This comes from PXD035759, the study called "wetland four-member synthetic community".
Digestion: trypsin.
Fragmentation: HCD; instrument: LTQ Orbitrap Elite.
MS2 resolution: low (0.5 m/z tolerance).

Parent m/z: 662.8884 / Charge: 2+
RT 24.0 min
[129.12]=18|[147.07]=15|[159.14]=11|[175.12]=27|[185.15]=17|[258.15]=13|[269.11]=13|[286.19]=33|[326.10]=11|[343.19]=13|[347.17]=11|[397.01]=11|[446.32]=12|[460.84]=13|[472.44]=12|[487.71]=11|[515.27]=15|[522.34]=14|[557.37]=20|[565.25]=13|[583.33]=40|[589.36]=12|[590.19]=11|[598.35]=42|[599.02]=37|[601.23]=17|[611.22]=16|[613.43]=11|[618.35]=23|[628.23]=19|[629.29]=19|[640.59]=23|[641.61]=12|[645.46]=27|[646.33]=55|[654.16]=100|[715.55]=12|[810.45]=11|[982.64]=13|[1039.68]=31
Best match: ERGPVATVLVQR
Chance of being right: 99%
Calculated monoisotopic mass: 1323.7623 Da | Intensity explained: 42% | Cleavages seen: 6 of 11 | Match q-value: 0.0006 | From protein: Translation initiation factor IF-2 (infB, B8I6E7) | Residues: 851-862 | Measured neutral mass: 1323.762 Da
Assigned peaks:
mz,ion
175.12,y1+ +R
515.27,y4+ +LVQ
715.55,y6+ +TV
982.64,y9+ +PVA
1039.68,y10+ +G
598.35,y11++ +R
286.19,b2+ +ER
343.19,b3+ +G
810.45,b8+
269.11,b2-NH3+
326.10,b3-NH3+
522.34,b5-NH3+
258.15,a2+
654.16,precursor-H2O++